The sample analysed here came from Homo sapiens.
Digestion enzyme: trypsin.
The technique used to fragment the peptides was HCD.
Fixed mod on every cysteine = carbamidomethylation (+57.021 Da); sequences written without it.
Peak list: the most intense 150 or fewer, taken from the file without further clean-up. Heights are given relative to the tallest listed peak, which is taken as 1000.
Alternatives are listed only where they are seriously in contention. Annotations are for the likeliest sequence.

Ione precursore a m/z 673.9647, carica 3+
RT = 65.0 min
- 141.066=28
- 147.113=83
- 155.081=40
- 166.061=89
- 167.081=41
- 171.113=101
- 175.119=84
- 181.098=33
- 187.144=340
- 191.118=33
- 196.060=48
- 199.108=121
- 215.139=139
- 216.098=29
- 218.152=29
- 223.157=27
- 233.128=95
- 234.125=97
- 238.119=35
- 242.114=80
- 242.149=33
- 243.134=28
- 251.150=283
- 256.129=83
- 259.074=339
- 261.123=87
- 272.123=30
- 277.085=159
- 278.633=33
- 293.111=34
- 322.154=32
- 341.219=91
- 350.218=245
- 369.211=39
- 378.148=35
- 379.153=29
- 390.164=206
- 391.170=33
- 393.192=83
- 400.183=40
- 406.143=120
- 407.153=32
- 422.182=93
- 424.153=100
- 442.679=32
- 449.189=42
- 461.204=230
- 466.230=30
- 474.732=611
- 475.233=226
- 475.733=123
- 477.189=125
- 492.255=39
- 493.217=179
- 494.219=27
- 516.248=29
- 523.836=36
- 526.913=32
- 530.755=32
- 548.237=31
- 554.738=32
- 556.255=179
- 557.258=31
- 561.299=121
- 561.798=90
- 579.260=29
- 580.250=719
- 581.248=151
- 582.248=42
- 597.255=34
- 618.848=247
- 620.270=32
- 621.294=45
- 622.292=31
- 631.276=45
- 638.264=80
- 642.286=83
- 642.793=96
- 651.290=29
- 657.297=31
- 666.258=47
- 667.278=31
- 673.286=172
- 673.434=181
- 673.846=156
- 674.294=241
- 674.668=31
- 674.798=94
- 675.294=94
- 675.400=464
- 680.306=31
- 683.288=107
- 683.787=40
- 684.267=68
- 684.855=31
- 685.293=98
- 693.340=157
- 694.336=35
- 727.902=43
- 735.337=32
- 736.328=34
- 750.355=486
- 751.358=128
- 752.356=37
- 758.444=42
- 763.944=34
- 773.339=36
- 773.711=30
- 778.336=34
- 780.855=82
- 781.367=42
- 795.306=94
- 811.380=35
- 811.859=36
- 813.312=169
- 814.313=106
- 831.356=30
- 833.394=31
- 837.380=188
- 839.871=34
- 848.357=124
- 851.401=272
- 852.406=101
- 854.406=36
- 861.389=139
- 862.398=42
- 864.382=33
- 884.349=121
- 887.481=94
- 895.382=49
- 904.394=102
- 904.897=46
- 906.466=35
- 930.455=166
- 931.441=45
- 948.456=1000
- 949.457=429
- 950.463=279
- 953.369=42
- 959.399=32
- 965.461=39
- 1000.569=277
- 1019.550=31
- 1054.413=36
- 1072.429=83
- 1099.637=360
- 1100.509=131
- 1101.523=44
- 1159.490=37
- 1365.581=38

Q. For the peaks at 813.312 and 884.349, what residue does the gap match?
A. Delta = 71.037; match: alanine (A) (residue mass 71.037).

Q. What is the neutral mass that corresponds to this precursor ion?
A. 2018.872 Da, calculated as (m/z − 1.00728) × 3.

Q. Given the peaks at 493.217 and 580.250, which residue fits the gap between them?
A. Observed difference: 87.033. Matching residue: serine (S). Residue mass: 87.032.

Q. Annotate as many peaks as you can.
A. 171.113 -> int. GI, 175.119 -> y(1), 181.098 -> int. TP-H2O, 199.108 -> int. TP, 233.128 -> int. PY-CO, 238.119 -> int. PTG-H2O, 256.129 -> int. PTG, 259.074 -> b(2)-H2O, 261.123 -> int. PY, 277.085 -> b(2), 293.111 -> int. YE, 369.211 -> int. PTGI, 390.164 -> int. PYE, 391.170 -> int. PYE M+1, 406.143 -> b(3)-H2O, 422.182 -> y(3), 424.153 -> b(3), 461.204 -> int. PYEA, 474.732 -> y(9)^2, 475.233 -> y(9)^2 M+1, 475.733 -> y(9)^2 M+2, 493.217 -> y(4), 494.219 -> y(4) M+1, 516.248 -> y(10)-H2O^2, 548.237 -> int. PYEAS, 580.250 -> y(5), 620.270 -> b(5)-CH4SO, 666.258 -> b(5)-H2O, 684.267 -> b(5), 693.340 -> y(6), 750.355 -> y(7), 751.358 -> y(7) M+1, 752.356 -> y(7) M+2, 795.306 -> b(6)-H2O, 813.312 -> b(6), 814.313 -> b(6) M+1, 833.394 -> y(8)-H2O, 851.401 -> y(8), 852.406 -> y(8) M+1, 884.349 -> b(7), 948.456 -> y(9), 949.457 -> y(9) M+1, 950.463 -> y(9) M+2, 953.369 -> b(8)-H2O, 1054.413 -> b(9)-H2O, 1072.429 -> b(9)

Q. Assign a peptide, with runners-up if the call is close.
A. EM(+15.99)FPYEASTPTGISASCR (confidence 0.99)